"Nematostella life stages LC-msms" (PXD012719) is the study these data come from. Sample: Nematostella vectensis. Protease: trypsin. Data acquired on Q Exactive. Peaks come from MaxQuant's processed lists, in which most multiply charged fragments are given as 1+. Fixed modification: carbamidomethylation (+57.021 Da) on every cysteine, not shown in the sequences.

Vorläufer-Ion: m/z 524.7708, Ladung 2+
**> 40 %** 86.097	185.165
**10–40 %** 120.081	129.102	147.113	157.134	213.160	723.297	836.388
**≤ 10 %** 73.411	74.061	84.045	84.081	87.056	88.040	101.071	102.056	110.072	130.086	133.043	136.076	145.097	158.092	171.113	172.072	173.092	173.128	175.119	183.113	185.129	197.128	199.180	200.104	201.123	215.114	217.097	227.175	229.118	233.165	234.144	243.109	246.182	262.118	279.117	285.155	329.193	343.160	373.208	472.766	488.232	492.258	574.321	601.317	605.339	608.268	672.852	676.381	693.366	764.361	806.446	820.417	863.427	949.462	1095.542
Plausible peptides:
1) VLLDNMESK - 0.99
Molecular formula: C44H77N11O16S; Monoisotopic mass: 1047.5270 Da; Precursor error: +0.0 ppm; Share of listed intensity explained: 59%; Backbone bonds with an ion: 6 of 8; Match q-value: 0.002; Species: Nematostella vectensis; Order taken from the database: N5-E7
Explained peaks: {"y1": 147.113, "y2": 234.144, "y5": 608.268, "y6": 723.297, "y7": 836.388, "y8": 949.462, "b2": 213.160, "y1-H2O": 129.102, "y1-NH3": 130.086, "a2": 185.165, "int LL-CO": 199.180, "int LD-CO": 201.123, "int LL": 227.175, "int LD": 229.118, "int LDN": 343.160, "Imm-E-H2O": 84.045, "Imm-K-NH3": 84.081, "Imm-L/I": 86.097, "Imm-N": 87.056, "Imm-D": 88.040, "Imm-E": 102.056}